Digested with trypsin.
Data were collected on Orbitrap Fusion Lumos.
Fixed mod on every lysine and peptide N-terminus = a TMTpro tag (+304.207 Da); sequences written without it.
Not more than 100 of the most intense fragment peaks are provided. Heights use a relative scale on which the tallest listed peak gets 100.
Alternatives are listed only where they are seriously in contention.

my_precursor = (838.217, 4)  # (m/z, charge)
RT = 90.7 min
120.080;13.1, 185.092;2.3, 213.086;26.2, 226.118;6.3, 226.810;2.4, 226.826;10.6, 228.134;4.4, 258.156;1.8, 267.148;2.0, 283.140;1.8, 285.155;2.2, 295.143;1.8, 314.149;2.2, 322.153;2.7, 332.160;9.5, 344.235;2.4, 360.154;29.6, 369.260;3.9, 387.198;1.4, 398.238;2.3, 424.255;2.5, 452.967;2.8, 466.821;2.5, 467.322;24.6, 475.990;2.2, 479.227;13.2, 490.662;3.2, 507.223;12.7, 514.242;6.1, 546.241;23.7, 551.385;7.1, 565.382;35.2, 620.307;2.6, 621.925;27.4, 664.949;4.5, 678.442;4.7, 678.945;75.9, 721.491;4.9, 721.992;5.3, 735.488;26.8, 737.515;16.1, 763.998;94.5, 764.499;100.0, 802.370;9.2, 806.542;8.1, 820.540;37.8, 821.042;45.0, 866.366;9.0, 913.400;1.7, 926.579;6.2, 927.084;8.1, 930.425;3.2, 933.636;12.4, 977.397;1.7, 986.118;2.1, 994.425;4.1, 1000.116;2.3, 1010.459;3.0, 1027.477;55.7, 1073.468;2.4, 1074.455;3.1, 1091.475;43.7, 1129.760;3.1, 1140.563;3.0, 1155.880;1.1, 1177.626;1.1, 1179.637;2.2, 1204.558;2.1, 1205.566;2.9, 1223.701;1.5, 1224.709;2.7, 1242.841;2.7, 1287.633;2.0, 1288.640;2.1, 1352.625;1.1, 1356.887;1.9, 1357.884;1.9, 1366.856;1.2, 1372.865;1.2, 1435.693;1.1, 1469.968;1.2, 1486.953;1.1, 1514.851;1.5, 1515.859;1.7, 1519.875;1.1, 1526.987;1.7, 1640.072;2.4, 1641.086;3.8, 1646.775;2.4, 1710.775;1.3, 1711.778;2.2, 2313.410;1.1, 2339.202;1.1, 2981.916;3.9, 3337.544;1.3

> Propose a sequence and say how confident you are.
KPVPVLNIGLPDFFIPQGTQEEM[Oxidation]R (99%)

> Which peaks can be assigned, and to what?
120.080	imm F
185.092	PD-CO internal
213.086	PD internal
226.118	PQ internal
228.134	LN internal
258.156	y(2)-CH4SO
267.148	FF-CO internal
283.140	PQG internal
285.155	NIG internal
295.143	FF internal
322.153	y(2)
360.154	PDF internal
369.260	b(1)^2
387.198	y(3)-CH4SO
398.238	LNIG internal
424.255	PVLN internal
467.322	b(3)^2
507.223	PDFF internal
514.242	y(9)-CH4SO^2
546.241	y(9)^2
565.382	b(5)^2
620.307	PDFFI internal
621.925	b(6)^2
678.945	b(7)^2
735.488	b(8)^2
737.515	b(1)
763.998	b(9)^2
764.499	b(9)^2 isotope
802.370	y(7)-CH4SO
820.540	b(10)^2
821.042	b(10)^2 isotope
866.366	y(7)
926.579	b(12)^2
927.084	b(12)^2 isotope
930.425	y(8)-CH4SO
933.636	b(3)
977.397	y(8)-NH3
994.425	y(8)
1000.116	b(13)^2
1027.477	y(9)-CH4SO
1073.468	y(9)-H2O
1074.455	y(9)-NH3
1091.475	y(9)
1129.760	b(5)
1140.563	y(10)-CH4SO
1204.558	y(10)
1205.566	y(10) isotope
1242.841	b(6)
1287.633	y(11)-CH4SO
1288.640	y(11)-CH4SO isotope
1356.887	b(7)
1357.884	b(7) isotope
1469.968	b(8)
1514.851	b(22)^2
1526.987	b(9)
1640.072	b(10)
1641.086	b(10) isotope
1646.775	y(14)-CH4SO
1710.775	y(14)
1711.778	y(14) isotope

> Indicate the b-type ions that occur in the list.
b1, b3, b5, b6, b7, b8, b9, b10, b12, b13 and b22.

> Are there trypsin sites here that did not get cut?
The peptide contains none.

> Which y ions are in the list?
y2, y7, y8, y9, y10 and y14.